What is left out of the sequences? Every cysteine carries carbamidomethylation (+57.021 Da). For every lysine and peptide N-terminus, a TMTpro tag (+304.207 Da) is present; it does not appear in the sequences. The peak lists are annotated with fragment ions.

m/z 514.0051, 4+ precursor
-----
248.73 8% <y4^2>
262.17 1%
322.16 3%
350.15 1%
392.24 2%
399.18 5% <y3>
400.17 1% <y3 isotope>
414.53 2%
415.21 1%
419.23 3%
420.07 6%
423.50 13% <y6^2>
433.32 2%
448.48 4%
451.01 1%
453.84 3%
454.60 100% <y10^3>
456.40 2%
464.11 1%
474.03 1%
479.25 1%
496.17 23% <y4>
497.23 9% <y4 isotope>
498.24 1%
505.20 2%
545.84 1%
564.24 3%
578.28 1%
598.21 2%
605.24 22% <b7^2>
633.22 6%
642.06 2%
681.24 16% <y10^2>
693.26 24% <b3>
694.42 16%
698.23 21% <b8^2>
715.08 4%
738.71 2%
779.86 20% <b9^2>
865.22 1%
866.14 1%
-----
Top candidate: SWDPFRDWYPHSR (99%)
Modifications: only the fixed ones | Chemical formula: C90[13C]7H130N24[15N]2O24 | Calculated mass: 2051.9927 Da | Precursor mass error: -0.7 ppm | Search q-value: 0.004 | Source protein: Heat shock protein beta-1 (HSPB1, P04792) | Protein positions: 15-27 | Species: Homo sapiens | Measured neutral mass: 2051.991 Da | Specificity: one end was not made by the enzyme

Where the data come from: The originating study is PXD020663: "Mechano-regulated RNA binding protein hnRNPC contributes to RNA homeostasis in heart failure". This one is from Homo sapiens. Proteolysis was carried out with trypsin. Instrument = Orbitrap Fusion Lumos; fragmentation = CID. The fragment scans are low resolution (about ±0.5 m/z).